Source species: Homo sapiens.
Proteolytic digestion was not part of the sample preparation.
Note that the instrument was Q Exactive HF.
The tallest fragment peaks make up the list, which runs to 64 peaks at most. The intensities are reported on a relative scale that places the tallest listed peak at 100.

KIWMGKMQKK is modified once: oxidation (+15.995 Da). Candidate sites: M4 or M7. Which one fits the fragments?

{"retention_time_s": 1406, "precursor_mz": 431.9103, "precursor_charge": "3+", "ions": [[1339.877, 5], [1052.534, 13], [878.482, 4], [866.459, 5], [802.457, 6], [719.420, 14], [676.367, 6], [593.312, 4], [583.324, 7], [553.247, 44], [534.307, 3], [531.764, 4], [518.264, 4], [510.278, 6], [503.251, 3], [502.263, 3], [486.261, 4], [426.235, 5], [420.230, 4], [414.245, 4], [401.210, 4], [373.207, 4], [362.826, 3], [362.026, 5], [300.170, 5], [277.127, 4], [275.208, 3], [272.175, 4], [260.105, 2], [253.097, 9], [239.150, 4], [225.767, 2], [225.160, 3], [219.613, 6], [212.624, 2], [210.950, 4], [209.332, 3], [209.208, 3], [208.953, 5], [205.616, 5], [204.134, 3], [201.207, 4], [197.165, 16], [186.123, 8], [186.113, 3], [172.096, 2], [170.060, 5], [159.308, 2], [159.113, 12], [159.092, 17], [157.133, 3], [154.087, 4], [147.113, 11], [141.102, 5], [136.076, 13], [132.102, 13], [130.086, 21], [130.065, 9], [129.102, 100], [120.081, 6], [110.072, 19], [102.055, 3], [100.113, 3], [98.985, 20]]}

Fits M4, not M7: y4 at 534.307 and y6 at 719.420. So it is M4: KIWM[+15.9949]GKMQKK.

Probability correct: 99%
Peak annotations:
m/z 129.102: y1-H2O
m/z 130.086: y1-NH3
m/z 147.113: y1
m/z 159.092: imm. W
m/z 225.160: b2-NH3
m/z 275.208: y2
m/z 426.235: parent-NH3^3
m/z 518.264: y8-NH3^2
m/z 534.307: y4
m/z 719.420: y6
m/z 802.457: y7-CH4SO
m/z 866.459: y7
m/z 1052.534: y8